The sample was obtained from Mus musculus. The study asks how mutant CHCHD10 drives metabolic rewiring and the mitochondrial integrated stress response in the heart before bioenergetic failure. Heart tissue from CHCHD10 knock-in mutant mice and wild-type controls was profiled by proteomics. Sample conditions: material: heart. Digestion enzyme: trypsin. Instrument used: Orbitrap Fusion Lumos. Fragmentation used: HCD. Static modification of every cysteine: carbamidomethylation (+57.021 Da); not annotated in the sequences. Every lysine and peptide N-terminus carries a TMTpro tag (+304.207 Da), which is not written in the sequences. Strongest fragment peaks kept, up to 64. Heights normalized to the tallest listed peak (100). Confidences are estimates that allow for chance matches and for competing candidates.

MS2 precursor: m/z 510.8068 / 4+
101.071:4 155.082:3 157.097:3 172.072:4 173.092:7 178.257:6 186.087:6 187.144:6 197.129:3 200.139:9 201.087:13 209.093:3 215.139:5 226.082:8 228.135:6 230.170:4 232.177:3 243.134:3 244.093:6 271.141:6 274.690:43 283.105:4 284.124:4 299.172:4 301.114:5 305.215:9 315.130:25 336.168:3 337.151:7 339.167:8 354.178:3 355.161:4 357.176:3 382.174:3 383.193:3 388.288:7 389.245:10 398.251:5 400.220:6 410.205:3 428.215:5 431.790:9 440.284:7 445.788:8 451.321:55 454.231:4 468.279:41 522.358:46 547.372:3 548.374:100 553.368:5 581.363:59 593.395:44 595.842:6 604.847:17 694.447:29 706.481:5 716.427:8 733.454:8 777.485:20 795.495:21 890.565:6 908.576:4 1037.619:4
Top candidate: YILTIENGVGQPK - firm, 99%
Mods: only the fixed ones; Monoisotopic mass: 2039.1912 Da; Error: +3.4 ppm; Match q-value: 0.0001; Measured neutral mass: 2039.198 Da; Order taken from the database: N7-V9, G10-Q11
Marked peaks:
101.071,Imm-Q
157.097,GV internal
172.072,NG internal
186.087,GQ internal
187.144,LT-CO internal
197.129,LT-H2O internal
215.139,LT internal
226.082,EN-H2O internal
243.134,IE internal
244.093,EN internal
271.141,NGV internal
274.690,y(2)²⁺
283.105,ENG-H2O internal
301.114,ENG internal
305.215,tag ion
339.167,IEN-H2O internal
357.176,IEN internal
440.284,a(1)
451.321,y(1)
468.279,b(1)
548.374,y(2)
553.368,a(2)
581.363,b(2)
694.447,b(3)
716.427,y(4)-NH3
733.454,y(4)
777.485,b(4)-H2O
795.495,b(4)
890.565,b(5)-H2O
908.576,b(5)
1037.619,b(6)